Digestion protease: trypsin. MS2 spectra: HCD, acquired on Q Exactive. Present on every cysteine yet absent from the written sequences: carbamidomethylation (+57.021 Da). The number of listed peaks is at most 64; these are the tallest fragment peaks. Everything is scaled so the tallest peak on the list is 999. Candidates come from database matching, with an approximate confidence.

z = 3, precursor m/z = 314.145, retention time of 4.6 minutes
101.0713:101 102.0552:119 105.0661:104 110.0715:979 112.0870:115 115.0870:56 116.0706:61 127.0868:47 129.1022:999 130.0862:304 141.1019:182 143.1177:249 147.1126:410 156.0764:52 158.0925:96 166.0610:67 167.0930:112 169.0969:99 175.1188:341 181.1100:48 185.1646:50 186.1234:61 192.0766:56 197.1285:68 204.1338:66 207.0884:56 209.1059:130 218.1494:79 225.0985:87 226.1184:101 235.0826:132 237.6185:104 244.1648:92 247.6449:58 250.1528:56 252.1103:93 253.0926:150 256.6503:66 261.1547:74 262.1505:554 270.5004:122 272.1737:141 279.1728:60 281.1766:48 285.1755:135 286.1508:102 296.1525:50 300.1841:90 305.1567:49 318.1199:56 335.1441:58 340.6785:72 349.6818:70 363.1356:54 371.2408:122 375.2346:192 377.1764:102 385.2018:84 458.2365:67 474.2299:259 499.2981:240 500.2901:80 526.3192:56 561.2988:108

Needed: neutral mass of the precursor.
Using (m/z − 1.00728) × 3, the mass is 939.413 Da.

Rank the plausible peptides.
SQNHPDSR 0.95

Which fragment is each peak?
y1 (175.1188), y2 (262.1505), y3 (377.1764), y4 (474.2299), y4 2+ (237.6185), y1-NH3 (158.0925), b4-H2O 2+ (225.0985), Imm-Q (101.0713), Imm-H (110.0715), Imm-R-NH3 (112.0870)

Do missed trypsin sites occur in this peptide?
No site was missed.